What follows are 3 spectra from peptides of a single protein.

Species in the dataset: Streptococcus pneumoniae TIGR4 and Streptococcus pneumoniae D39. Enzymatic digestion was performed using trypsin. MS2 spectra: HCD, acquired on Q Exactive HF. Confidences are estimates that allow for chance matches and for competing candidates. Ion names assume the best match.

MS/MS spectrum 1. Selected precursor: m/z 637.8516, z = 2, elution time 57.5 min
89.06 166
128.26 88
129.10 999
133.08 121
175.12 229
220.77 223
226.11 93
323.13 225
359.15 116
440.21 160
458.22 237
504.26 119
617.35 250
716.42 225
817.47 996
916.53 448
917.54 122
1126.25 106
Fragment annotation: 175.12 is y1 +R | 617.35 is y5 | 716.42 is y6 +V | 817.47 is y7 +T | 916.53 is y8 +V | 359.15 is b3 +DDK | 458.22 is b4 +V | 440.21 is b4-H2O
Interpretation: DDKVTVLSIER
How sure: very strong, 99%

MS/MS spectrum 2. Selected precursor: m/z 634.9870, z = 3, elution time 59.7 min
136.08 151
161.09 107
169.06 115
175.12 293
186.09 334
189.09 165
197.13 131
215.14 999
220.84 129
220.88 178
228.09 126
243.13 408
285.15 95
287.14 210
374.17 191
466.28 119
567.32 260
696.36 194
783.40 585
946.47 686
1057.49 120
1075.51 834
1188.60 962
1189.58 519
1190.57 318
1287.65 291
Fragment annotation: 175.12 is y1 +R | 466.28 is y3 +YK | 567.32 is y4 +T | 696.36 is y5 +E | 783.40 is y6 +S | 946.47 is y7 +Y | 1075.51 is y8 +E | 1188.60 is y9 +L | 1287.65 is y10 +V | 243.13 is b2 +LE | 1057.49 is y8-H2O | 1189.58 is b11-H2O | 1190.57 is b11-NH3 | 215.14 is a2 | 161.09 is internal ST-CO | 186.09 is internal GQ | 189.09 is internal ST | 287.14 is internal TGQ | 374.17 is internal STGQ | 136.08 is imm Y
Interpretation: LESTGQVLEYSETYKR
How sure: very strong, 99%

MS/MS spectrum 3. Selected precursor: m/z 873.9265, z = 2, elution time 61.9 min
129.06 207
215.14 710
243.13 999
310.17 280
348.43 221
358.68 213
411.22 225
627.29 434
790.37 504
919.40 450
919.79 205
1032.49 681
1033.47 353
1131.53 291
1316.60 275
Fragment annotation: 310.17 is y2 +YK | 411.22 is y3 +T | 627.29 is y5 +SE | 790.37 is y6 +Y | 919.40 is y7 +E | 1032.49 is y8 +L | 243.13 is b2 +LE | 215.14 is a2
Interpretation: LESTGQVLEYSETYK
How sure: very strong, 99%

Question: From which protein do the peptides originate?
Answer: Transcriptional regulator, GntR family protein (SPD_0064, A0A0H2ZMA3, Streptococcus pneumoniae).

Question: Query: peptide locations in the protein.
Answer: DDKVTVLSIER (98-108), LESTGQVLEYSETYK (217-231), LESTGQVLEYSETYKR (217-232).

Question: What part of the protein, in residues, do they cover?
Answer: 27 out of 247 residues (11%).